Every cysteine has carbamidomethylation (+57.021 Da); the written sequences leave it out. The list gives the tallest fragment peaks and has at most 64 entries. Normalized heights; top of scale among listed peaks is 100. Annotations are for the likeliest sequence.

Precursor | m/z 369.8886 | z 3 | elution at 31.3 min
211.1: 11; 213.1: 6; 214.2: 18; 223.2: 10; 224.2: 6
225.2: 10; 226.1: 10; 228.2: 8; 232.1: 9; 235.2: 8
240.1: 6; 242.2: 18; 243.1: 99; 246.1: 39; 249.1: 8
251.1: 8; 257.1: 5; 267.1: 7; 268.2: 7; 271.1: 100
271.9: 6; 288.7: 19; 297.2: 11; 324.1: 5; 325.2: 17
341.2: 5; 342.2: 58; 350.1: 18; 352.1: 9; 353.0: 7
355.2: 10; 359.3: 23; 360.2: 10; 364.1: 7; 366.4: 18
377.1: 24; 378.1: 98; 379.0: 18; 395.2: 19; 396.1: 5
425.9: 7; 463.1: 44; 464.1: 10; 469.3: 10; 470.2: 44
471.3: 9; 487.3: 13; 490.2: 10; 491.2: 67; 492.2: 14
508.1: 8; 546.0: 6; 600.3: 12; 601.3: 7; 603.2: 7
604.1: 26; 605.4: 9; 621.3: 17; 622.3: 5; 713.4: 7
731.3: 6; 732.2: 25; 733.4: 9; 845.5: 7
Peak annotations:
  246.1 y2 +VK
  359.3 y3 +I
  487.3 y4 +Q
  600.3 y5 +L
  713.4 y6 +I
  425.9 y7(2+) +H
  395.2 b3 +QEH
  508.1 b4 +I
  621.3 b5 +L
  228.2 y2-H2O
  341.2 y3-H2O
  342.2 y3-NH3
  240.1 b2-H2O
  377.1 b3-H2O
  378.1 b3-NH3
  845.5 b7-NH3
  490.2 y8(2+) or b4-H2O
  379.0 b3-NH3 iso1
  396.1 b3 iso1
  622.3 b5 iso1
Likeliest peptide: QEHILQIVK - near certain, 99%
Mods: none
Monoisotopic mass: 1106.6448 Da
Precursor mass error: -0.7 ppm
Explained intensity: 34%
Bond coverage: 6 of 8
From protein: Transcriptional repressor CcpN (ccpN, O34994)
Location: 10-18
Organism: Bacillus subtilis
Residues the ladder does not order: Q1-E2, V8-K9

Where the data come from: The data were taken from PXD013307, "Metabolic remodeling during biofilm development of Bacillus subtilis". The biological source of the sample is Bacillus subtilis subsp. subtilis NCIB 3610 = ATCC 6051 = DSM 10. Conditions of this sample: strain: NCIB 3610; material: pellicle biofilm cells; time: 28 h. enzyme=trypsin. Fragmentation = HCD. Fragment tolerance: 0.5 m/z.